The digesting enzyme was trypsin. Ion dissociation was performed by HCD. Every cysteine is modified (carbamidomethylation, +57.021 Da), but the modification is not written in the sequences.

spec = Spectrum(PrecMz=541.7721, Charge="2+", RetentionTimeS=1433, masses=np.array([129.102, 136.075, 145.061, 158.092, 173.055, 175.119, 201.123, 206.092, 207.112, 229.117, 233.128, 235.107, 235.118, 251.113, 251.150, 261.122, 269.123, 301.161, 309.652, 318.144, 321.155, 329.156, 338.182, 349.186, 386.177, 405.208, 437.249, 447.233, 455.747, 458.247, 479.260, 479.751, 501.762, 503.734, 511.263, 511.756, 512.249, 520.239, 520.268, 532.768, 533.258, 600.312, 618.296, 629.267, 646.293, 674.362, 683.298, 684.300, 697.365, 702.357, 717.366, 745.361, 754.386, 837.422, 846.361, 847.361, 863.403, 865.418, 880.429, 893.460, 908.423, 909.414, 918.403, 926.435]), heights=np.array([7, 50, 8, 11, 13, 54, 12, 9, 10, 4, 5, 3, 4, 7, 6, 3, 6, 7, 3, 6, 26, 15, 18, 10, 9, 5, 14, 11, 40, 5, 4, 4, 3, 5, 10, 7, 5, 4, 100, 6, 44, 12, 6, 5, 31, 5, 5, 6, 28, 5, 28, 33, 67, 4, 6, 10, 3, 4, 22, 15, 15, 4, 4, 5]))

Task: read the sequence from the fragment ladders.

Precursor m/z 541.7721 at 2+ works out to 1081.530 Da neutral mass.

y ladder (C-terminus first), start = water + proton (19.018):
y1 175.119: +156.101 = R
y2 338.182: +163.063 = Y
y3 437.249: +99.067 = V
y4 600.312: +163.063 = Y
y5 697.365: +97.053 = P
y6 754.386: +57.021 = G
Last y -> MH+ (whole peptide): 328.15 = a gap (residues unknown)

b-ion ladder, read starting at the N-terminus, from a single proton (1.007):
b ion 173.055: +172.048 = a gap that fits D + G (order open)
b ion 329.156: +156.101 = R
b ion 386.177: +57.021 = G
b ion 646.293: +260.116 = a gap that fits L/I + M(+15.99), or P + Y (order open)
b ion 745.361: +99.068 = V
b ion 908.423: +163.062 = Y
Subtracting water and the last b ion from MH+: 156.10 = R

These steps get as far as <gap 172.048>RGPYVYR, leaving the gaps open.

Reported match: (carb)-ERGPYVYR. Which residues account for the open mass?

172.048: (carb)-E, 172.048 by calculation
Total: 1081.530 Da calculated, 1081.530 Da from the precursor.

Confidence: 99%
Assignments: 754.386 [y6], 175.119 [y1], 136.075 [immonium Y], 533.258 [precursor-NH3²⁺], 455.747 [y7²⁺], 745.361 [b6], 646.293 [b5], 697.365 [y5], 717.366 [a6], 321.155 [y2-NH3], 880.429 [a7], 338.182 [y2], 329.156 [b2], 908.423 [b7], 893.460 [y7-NH3], 437.249 [y3], 173.055 [b1], 600.312 [y4], 158.092 [y1-NH3], 447.233 [y7-NH3²⁺], 349.186 [y5²⁺], 386.177 [b3], 145.061 [a1], 301.161 [a2], 618.296 [a5], 318.144 [internal GPY], 532.768 [precursor-H2O²⁺], 233.128 [internal PY-CO], 629.267 [b5-NH3], 261.122 [internal PY]